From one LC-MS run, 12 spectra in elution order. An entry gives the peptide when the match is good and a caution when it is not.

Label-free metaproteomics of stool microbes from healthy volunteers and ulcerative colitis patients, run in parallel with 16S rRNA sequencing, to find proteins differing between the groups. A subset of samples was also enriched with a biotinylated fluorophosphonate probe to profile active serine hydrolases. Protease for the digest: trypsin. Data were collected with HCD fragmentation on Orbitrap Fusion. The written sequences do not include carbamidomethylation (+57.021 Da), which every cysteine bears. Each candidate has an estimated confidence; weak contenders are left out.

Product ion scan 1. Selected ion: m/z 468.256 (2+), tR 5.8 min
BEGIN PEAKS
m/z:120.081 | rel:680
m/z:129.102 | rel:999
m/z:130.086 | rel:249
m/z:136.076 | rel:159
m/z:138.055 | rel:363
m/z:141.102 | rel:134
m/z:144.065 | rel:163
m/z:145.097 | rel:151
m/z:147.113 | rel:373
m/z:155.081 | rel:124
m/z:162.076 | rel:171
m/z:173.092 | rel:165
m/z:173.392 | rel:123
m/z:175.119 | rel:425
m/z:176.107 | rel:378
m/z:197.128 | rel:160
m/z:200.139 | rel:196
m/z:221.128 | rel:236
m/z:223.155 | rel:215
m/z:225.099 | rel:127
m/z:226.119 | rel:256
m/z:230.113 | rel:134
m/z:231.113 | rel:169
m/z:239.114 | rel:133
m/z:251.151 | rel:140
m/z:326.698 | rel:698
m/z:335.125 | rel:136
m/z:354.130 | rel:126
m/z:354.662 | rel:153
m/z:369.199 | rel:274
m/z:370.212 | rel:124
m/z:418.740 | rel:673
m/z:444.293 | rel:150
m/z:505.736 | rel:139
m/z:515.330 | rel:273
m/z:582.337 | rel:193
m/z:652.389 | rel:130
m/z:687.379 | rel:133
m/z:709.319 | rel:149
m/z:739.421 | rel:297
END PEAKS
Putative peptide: PAGGAPAAPRA [20%]; PAGGAPPAAAR [10%]; PAGPGAAAAPR [5%]; FTGWIPSK [5%]; something unlisted [60%]
Neutral mass: 934.497 Da
Identified fragments, assuming the first:
582.34,y6+
226.12,b3+
141.10,a2+

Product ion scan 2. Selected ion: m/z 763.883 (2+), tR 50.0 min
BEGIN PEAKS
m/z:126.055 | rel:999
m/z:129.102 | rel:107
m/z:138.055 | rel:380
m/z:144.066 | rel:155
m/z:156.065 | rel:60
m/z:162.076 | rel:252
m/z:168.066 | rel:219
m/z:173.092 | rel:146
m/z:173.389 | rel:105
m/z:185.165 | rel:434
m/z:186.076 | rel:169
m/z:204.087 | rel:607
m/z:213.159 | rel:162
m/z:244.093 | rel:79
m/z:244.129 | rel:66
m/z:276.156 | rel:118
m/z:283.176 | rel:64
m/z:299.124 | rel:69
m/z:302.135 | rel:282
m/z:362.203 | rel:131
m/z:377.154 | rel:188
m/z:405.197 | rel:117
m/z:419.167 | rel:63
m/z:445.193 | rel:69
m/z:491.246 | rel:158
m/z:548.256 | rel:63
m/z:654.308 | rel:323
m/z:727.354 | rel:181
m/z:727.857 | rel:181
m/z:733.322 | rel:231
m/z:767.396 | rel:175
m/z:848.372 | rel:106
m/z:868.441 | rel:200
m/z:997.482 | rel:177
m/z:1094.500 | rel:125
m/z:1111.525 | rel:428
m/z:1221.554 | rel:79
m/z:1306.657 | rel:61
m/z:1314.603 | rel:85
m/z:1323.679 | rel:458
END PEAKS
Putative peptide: IVN(+203.08)ETLYENTK [85%]; something unlisted [15%]
Share of listed intensity explained: 24% | Neutral mass: 1525.751 Da
Identified fragments:
362.20,y3+
491.25,y4+
654.31,y5+
767.40,y6+
868.44,y7+
997.48,y8+
1314.60,y9+
213.16,b2+
129.10,y1-H2O+
185.17,a2+

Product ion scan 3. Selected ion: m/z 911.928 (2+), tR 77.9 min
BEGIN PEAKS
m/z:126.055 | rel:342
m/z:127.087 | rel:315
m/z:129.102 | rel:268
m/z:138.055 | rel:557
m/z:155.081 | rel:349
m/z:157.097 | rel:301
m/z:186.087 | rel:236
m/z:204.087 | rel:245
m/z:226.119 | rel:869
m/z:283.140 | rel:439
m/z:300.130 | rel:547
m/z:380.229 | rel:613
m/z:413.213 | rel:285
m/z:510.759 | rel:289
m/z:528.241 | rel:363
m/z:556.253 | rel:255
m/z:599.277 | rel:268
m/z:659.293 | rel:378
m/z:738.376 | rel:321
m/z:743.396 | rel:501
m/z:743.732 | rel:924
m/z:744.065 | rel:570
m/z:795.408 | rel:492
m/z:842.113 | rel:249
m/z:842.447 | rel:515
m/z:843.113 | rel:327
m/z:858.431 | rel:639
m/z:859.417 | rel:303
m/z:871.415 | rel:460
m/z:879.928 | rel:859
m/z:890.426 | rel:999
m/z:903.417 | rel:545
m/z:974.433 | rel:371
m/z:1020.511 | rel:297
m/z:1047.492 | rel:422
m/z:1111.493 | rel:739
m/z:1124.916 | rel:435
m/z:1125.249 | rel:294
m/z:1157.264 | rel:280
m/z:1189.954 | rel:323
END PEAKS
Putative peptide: (+43.01)-AANLDAIHDTVHEM(+15.99)AR [85%]; something unlisted [15%]
Share of listed intensity explained: 32% | Neutral mass: 1821.841 Da
Identified fragments:
659.29,y5+
974.43,y8+
1111.49,y9+
556.25,y9++
186.09,b2+
300.13,b3+
413.21,b4+
528.24,b5+
599.28,b6+
795.41,y7-CH4SO+
1047.49,b10-H2O+
879.93,precursor-CH4SO++
903.42,precursor-NH3++

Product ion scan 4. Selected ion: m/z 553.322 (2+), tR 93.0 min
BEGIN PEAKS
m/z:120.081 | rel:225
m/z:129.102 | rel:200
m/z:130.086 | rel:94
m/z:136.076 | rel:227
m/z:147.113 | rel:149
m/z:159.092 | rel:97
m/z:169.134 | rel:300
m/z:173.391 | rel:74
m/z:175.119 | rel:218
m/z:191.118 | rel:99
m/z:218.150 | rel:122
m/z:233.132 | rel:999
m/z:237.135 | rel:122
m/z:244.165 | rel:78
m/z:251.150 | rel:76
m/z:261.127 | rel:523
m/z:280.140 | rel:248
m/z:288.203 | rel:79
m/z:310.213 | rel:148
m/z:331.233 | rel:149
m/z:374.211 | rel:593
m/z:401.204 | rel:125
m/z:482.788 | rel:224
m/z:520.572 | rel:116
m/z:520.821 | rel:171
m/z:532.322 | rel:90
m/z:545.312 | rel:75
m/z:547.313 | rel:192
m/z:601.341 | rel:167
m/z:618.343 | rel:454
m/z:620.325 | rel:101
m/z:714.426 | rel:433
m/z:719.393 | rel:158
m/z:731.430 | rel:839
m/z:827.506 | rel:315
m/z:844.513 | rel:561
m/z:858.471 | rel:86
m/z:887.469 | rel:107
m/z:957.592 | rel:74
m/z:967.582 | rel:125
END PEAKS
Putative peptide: M(+15.99)LLEIGTLAK isolated at M+1 [90%]; M(+15.99)LLIEGTLAK isolated at M+1 [10%]
Share of listed intensity explained: 51% | Neutral mass: 1104.629 Da (M+1 peak)
Identified fragments, assuming the first:
147.11,y1+
218.15,y2+
331.23,y3+
731.43,y7+
844.51,y8+
957.59,y9+
261.13,b2+
374.21,b3+
129.10,y1-H2O+
130.09,y1-NH3+
310.21,b3-CH4SO+
233.13,a2+
520.82,precursor-CH4SO++
401.20,internal-EIGT

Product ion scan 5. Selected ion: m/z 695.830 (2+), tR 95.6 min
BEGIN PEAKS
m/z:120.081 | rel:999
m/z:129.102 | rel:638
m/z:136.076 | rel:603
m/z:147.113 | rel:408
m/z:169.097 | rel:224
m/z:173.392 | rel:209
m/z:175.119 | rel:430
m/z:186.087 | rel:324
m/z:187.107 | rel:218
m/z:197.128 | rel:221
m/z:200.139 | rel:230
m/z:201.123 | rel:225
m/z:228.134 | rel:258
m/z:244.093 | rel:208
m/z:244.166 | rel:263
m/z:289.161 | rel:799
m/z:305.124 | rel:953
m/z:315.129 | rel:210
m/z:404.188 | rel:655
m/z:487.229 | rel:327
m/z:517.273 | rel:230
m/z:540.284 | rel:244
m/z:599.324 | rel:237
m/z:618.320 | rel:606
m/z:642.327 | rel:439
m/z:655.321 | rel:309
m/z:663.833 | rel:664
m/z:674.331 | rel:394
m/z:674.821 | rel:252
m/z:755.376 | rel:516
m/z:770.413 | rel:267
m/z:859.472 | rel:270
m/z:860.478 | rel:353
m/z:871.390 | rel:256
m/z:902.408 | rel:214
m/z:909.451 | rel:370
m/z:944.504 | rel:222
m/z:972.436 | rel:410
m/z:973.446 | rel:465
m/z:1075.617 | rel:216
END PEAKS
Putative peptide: (+43.01)-GFGIAM(+15.99)HTLDGGR [85%]; something unlisted [15%]
Share of listed intensity explained: 47% | Neutral mass: 1389.645 Da
Identified fragments:
175.12,y1+
289.16,y3+
404.19,y4+
517.27,y5+
618.32,y6+
755.38,y7+
902.41,y8+
973.45,y9+
487.23,y9++
305.12,b3+
909.45,y9-CH4SO+
663.83,precursor-CH4SO++
120.08,immonium F

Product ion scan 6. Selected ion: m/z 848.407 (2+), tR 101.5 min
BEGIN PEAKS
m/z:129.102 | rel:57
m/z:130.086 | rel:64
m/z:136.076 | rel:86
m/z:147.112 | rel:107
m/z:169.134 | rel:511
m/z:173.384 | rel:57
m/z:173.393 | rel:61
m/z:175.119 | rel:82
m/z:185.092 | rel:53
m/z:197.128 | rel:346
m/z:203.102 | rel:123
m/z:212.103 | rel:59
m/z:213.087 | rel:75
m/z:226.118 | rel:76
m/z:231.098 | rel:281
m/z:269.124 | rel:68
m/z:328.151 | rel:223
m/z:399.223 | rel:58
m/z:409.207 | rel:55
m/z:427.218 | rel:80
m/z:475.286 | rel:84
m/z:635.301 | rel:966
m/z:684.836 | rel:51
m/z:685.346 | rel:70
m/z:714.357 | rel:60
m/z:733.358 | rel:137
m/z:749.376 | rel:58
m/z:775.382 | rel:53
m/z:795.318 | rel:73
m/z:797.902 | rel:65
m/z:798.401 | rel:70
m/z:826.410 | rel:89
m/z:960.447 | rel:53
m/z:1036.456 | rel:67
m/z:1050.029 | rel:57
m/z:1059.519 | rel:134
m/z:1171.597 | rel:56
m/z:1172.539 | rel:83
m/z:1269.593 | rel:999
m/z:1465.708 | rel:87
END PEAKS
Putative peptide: TEPVPDQD(-18.01)ELDQLSK [10%]; TEPVPDQDELD(-18.01)QLSK [10%]; TEPVPD(-18.01)QDELDQLSK [10%]; something unlisted [70%]
Neutral mass: 1694.799 Da
Identified fragments, assuming the first:
147.11,y1+
475.29,y4+
1172.54,y10+
1269.59,y11+
635.30,y11++
684.84,y12++
1465.71,y13+
733.36,y13++
231.10,b2+
328.15,b3+
427.22,b4+
129.10,y1-H2O+
130.09,y1-NH3+
213.09,b2-H2O+
409.21,b4-H2O+
203.10,a2+
399.22,a4+
169.13,internal-PV-CO
197.13,internal-PV

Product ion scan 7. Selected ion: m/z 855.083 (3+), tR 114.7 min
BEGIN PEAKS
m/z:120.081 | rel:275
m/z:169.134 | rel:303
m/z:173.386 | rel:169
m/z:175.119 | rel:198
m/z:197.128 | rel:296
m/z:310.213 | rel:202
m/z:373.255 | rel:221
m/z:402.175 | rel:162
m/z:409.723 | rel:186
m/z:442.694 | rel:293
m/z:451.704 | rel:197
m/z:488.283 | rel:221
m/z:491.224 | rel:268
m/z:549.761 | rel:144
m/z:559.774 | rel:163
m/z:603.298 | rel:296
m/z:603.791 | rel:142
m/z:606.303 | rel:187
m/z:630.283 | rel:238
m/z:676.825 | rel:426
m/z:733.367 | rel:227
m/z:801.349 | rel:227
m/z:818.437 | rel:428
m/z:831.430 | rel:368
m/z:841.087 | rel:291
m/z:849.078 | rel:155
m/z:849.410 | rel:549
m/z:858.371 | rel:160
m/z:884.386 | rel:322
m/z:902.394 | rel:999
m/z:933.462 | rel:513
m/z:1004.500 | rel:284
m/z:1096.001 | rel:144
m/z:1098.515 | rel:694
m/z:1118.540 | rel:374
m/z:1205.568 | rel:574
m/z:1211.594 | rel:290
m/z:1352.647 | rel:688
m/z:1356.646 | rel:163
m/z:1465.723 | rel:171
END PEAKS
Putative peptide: RLQGYDAFM(+15.99)LTGTDEHGQ(-17.03)KIQR [20%]; RLQGYDAFM(+15.99)LTGTDEHGQKIQ(-17.03)R [20%]; something unlisted [60%]
Neutral mass: 2562.227 Da
Identified fragments, assuming the first:
175.12,y1+
1352.65,y12+
676.83,y12++
1465.72,y13+
733.37,b6+
1098.52,b9+
549.76,b9++
1211.59,b10+
606.30,b10++
933.46,b8-H2O+
849.08,precursor-H2O+++
849.41,precursor-NH3+++
120.08,immonium F

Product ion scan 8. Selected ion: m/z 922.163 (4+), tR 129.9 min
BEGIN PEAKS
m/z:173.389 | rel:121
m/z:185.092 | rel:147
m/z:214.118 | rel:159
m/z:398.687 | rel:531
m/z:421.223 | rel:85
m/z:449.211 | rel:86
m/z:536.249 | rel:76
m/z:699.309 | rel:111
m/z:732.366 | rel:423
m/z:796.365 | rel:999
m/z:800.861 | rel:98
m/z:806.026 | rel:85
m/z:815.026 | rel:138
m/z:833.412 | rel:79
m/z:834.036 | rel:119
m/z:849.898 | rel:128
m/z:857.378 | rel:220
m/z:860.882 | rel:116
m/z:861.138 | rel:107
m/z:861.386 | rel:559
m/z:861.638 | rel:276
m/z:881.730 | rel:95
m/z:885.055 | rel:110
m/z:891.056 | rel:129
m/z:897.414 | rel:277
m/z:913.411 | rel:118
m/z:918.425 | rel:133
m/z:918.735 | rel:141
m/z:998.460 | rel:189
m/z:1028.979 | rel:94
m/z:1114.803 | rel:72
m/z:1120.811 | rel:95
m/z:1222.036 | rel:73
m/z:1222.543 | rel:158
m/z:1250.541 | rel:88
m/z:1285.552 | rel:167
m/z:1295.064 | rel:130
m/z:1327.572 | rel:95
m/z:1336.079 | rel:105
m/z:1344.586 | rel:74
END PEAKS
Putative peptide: (+43.01)-GLIYDRPNHDNFNVHGYEEEGSTTTPYDM(+15.99)VR [35%]; something unlisted [65%]
Neutral mass: 3684.623 Da
Identified fragments:
421.22,y3+
536.25,y4+
699.31,y5+
796.37,y6+
398.69,y6++
897.41,y7+
449.21,y7++
998.46,y8+
214.12,b2+
849.90,b14++
918.43,b15++
1222.04,b20++
815.03,b20+++
1250.54,b21++
834.04,b21+++
1344.59,b23++
732.37,y6-CH4SO+
833.41,y7-CH4SO+
1285.55,b22-NH3++
1336.08,b23-NH3++
1222.54,b20++ iso1

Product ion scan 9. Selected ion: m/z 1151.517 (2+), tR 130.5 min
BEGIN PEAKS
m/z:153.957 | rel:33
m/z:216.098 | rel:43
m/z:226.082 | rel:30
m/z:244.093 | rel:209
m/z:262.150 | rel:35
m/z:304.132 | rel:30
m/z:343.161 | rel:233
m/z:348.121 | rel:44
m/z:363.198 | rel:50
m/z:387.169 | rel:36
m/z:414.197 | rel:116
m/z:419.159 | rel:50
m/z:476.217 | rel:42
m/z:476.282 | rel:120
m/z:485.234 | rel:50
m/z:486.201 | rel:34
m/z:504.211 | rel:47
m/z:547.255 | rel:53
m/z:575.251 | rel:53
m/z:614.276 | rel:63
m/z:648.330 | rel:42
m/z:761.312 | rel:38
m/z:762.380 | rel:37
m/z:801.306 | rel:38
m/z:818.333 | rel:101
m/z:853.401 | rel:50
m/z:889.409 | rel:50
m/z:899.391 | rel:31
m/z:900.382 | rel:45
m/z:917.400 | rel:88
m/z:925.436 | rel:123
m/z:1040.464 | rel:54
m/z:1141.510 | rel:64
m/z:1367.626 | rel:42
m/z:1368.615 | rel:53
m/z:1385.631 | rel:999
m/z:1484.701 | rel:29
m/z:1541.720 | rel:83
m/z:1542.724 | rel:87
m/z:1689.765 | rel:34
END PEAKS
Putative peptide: AENPYVDFTYMLGSVGCYSK isolated at M+1 [40%]; something unlisted [60%]
Neutral mass: 2301.019 Da (M+1 peak)
Identified fragments:
575.25,b5+
547.26,a5+

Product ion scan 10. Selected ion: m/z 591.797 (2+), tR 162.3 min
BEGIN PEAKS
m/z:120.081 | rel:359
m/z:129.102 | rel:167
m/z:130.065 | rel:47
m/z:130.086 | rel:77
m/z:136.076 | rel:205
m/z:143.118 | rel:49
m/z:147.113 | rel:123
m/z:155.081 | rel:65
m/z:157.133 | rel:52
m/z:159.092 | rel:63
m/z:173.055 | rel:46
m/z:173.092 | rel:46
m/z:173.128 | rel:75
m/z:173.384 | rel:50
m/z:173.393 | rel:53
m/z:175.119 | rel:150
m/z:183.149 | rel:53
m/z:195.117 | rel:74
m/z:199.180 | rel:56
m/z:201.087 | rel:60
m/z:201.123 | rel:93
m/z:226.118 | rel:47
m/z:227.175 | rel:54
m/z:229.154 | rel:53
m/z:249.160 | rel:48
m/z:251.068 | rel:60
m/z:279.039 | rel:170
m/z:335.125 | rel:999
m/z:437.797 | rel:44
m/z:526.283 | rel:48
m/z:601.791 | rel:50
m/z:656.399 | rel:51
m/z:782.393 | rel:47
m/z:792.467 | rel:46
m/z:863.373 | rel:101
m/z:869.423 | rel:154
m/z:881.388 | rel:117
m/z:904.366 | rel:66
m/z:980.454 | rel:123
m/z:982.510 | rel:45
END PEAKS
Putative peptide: EAISSIEEVLA with a sodium ion in place of a proton (+21.982 Da); the site is not settled [90%]
Neutral mass: 1181.579 Da
Identified fragments:
782.39,y7+
869.42,y8+
982.51,y9+
201.09,b2+
881.39,b8+
980.45,b9+
863.37,b8-H2O+
173.09,a2+

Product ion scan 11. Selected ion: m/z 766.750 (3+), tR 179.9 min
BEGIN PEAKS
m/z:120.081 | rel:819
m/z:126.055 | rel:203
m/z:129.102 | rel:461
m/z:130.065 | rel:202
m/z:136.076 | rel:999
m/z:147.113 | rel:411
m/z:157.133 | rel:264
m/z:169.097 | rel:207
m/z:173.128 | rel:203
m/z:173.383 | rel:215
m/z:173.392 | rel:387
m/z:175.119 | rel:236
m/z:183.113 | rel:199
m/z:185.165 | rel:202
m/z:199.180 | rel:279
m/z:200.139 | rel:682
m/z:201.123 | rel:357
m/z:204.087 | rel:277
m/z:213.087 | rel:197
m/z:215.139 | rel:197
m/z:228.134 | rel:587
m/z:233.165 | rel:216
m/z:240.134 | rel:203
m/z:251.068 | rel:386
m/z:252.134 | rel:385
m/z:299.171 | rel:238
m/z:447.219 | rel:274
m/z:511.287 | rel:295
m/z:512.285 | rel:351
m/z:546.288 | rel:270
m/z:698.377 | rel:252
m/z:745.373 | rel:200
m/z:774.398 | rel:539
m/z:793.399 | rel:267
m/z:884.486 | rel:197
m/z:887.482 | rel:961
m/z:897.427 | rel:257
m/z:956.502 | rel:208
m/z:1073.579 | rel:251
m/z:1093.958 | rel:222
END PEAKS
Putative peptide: NLANVTVATPATASVLDIVNADK isolated at M+1 [90%]
Share of listed intensity explained: 40% | Neutral mass: 2297.228 Da (M+1 peak)
Identified fragments:
147.11,y1+
447.22,y4+
546.29,y5+
774.40,y7+
887.48,y8+
1073.58,y10+
228.13,b2+
299.17,b3+
512.29,b5+
884.49,b9+
129.10,y1-H2O+
698.38,y14-H2O++
200.14,a2+

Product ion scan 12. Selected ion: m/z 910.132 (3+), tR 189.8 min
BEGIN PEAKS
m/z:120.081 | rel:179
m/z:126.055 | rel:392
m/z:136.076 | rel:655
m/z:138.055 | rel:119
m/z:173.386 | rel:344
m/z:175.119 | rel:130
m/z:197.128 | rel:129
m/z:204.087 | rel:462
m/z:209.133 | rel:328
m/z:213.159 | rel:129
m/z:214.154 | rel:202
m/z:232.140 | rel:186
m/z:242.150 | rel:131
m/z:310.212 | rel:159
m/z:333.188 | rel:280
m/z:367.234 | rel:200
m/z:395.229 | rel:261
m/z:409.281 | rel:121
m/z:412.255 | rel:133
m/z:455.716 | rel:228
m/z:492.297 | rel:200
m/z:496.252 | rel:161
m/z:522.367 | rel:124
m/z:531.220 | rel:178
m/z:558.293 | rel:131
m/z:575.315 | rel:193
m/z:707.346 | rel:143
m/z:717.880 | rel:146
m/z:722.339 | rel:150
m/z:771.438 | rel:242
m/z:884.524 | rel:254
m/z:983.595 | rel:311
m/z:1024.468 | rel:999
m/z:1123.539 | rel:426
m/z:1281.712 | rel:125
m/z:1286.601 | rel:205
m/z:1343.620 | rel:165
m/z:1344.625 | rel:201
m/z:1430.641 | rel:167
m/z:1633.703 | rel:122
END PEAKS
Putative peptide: QIGLYPVLVIDSSGYVN(+203.08)PNYTGR [80%]; QIGLYPVLVIDSSGYVNPN(+203.08)YTGR [5%]
Neutral mass: 2727.374 Da
Identified fragments, assuming the first:
175.12,y1+
232.14,y2+
333.19,y3+
496.25,y4+
707.35,y6+
1024.47,y7+
1123.54,y8+
1286.60,y9+
1343.62,y10+
1430.64,y11+
242.15,b2+
412.26,b4+
575.32,b5+
771.44,b7+
884.52,b8+
983.60,b9+
395.23,b4-NH3+
558.29,b5-NH3+
1281.71,b12-NH3+
214.15,a2+
197.13,internal-PV
213.16,internal-VL
310.21,internal-PVL
409.28,internal-PVLV
522.37,internal-PVLVI
136.08,immonium Y
1344.63,y10+ iso1